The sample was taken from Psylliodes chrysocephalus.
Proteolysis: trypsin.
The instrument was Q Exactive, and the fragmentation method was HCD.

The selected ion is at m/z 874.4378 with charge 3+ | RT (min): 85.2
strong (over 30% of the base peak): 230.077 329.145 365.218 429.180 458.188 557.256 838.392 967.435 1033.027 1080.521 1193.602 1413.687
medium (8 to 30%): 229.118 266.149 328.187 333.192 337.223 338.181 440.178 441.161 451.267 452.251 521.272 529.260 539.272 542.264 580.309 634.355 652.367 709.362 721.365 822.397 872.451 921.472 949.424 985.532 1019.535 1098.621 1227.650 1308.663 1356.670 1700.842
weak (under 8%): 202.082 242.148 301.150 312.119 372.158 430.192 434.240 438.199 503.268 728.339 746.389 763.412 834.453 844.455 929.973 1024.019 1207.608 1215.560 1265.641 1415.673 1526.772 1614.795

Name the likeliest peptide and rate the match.
NDVEVPPAVSSLGYLLEEEELYR (0.99)

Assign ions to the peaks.
202.082 a2 | 229.118 int(VE) | 230.077 b2 | 266.149 int(PPA) | 301.150 a3 | 312.119 b3-NH3 | 328.187 int(VEV) | 329.145 b3 | 338.181 y2 | 365.218 int(VPPA) | 430.192 a4 | 434.240 y3-NH3 | 440.178 b4-H2O | 441.161 b4-NH3 | 451.267 y3 | 452.251 int(PPAVS) | 458.188 b4 | 529.260 a5 | 557.256 b5 | 580.309 y4 | 822.397 b8 | 838.392 y6 | 921.472 b9 | 949.424 y7-H2O | 967.435 y7 | 1024.019 y18-H2O(2+) | 1033.027 y18(2+) | 1080.521 y8 | 1193.602 y9 | 1265.641 b13 | 1356.670 y10 | 1413.687 y11 | 1526.772 y12 | 1700.842 y14

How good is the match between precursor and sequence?
Expected m/z 874.4376; deviation +0.3 ppm.